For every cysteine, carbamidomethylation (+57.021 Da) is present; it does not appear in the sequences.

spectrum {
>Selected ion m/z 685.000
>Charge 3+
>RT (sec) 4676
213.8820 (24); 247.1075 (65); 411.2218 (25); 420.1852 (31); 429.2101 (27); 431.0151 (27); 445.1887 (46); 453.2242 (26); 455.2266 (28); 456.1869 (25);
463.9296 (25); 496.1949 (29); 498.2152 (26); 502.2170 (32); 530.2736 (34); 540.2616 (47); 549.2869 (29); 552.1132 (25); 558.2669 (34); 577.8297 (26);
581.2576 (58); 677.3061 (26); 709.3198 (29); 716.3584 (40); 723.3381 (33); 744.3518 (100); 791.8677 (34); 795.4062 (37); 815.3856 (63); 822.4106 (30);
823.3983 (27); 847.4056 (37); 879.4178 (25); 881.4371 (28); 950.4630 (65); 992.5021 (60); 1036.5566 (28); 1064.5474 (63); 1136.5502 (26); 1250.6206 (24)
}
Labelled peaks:
b6 744.3518
y2 247.1075
b7 815.3856
b5-H2O 540.2616
b4 445.1887
a6 716.3584
b15++ 847.4056
b5 558.2669
a5 530.2736
Call: LEDSLWAGLTDQHVQLPM (90%)
Modified residues: none; Chemical formula: C91H141N23O29S; Theoretical neutral mass: 2051.9986 Da; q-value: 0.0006; Peptide ends: one end was not made by the enzyme

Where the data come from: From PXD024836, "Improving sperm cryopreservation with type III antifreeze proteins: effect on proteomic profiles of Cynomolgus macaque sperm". Experimental condition: organism: Macaca fascicularis; material: sperm. Proteins were cut into peptides with trypsin. The instrument in this experiment was timsTOF Pro.